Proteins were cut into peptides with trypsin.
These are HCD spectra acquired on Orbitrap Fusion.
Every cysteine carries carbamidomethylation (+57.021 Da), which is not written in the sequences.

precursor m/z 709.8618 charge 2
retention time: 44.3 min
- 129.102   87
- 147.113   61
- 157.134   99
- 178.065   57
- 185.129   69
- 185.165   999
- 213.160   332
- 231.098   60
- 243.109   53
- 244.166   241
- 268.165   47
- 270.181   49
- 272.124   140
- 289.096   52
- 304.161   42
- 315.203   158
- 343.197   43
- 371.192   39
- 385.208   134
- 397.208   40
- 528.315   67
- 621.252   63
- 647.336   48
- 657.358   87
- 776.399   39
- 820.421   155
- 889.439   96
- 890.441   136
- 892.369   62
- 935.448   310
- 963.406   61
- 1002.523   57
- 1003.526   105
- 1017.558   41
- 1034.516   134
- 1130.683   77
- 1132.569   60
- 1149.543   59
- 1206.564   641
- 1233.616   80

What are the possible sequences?
LVGDVDYENVAPK (secure, 99%)

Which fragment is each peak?
129.102 [y1-H2O]; 147.113 [y1]; 185.165 [a2]; 213.160 [b2]; 244.166 [y2]; 268.165 [VAP internal]; 270.181 [b3]; 272.124 [VGD internal]; 315.203 [y3]; 371.192 [VGDV internal]; 385.208 [b4]; 528.315 [y5]; 657.358 [y6]; 820.421 [y7]; 935.448 [y8]; 1034.516 [y9]; 1149.543 [y10]; 1206.564 [y11]

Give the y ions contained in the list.
y1, y2, y3, y5, y6, y7, y8, y9, y10 and y11.

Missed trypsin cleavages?
No missed sites.